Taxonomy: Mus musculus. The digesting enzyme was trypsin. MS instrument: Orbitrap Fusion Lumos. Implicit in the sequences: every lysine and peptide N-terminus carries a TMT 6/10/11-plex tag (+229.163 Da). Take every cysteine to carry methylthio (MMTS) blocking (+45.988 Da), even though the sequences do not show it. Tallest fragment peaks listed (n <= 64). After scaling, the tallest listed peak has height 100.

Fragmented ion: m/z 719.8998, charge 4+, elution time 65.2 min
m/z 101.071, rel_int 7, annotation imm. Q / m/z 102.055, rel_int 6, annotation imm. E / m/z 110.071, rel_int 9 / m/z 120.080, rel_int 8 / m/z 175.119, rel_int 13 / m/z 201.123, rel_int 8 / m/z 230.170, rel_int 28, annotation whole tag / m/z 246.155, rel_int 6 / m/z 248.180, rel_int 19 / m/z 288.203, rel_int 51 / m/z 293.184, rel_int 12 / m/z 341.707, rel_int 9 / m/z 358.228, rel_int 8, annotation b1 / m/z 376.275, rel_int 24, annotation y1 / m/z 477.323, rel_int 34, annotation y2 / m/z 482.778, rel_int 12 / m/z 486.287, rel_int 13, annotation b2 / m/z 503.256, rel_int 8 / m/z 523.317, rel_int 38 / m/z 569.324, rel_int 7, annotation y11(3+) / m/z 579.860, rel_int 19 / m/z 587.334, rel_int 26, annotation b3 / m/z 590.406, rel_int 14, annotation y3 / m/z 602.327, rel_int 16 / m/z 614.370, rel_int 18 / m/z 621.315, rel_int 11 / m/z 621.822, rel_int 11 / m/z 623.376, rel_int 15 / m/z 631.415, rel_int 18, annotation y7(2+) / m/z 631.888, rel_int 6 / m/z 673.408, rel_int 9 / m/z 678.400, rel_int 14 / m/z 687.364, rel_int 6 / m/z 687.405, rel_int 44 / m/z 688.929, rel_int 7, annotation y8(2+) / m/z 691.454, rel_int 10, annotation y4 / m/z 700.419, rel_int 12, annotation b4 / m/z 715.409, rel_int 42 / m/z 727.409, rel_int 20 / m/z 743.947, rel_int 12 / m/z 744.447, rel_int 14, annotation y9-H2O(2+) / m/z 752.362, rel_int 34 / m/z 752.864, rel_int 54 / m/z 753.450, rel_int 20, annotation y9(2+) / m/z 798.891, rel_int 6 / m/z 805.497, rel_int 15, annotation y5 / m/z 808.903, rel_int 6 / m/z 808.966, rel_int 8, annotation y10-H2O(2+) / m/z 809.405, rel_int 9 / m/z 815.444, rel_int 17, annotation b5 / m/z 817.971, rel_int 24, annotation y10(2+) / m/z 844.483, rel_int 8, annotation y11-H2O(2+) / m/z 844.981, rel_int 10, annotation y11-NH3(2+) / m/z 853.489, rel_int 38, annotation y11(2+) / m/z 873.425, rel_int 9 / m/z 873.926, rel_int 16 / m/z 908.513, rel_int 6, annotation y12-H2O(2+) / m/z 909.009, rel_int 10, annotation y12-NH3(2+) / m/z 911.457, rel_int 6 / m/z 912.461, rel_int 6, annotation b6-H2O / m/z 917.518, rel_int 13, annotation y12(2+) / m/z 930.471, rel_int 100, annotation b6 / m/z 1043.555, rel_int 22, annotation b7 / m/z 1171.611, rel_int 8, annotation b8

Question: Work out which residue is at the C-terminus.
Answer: Lysine (K)

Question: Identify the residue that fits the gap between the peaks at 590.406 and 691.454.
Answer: A difference of 101.048 is observed; it matches threonine (T), residue mass 101.048.

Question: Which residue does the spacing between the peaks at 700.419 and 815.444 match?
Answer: The match is aspartate (D): gap 115.025, residue mass 115.027.

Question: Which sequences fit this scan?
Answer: QQTLDDLQAEEDKVNTLTK
Estimated probability: 0.99
Also possible: none found

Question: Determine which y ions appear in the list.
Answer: y1, y2, y3, y4, y5, y7, y8, y9, y10, y11 and y12.

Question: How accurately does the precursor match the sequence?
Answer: The expected m/z is 719.9010, making the error -1.6 ppm.

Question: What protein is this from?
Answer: Myosin-2 (Myh2, G3UW82), residues 1011 to 1029; number of other genes with the same peptide: 3.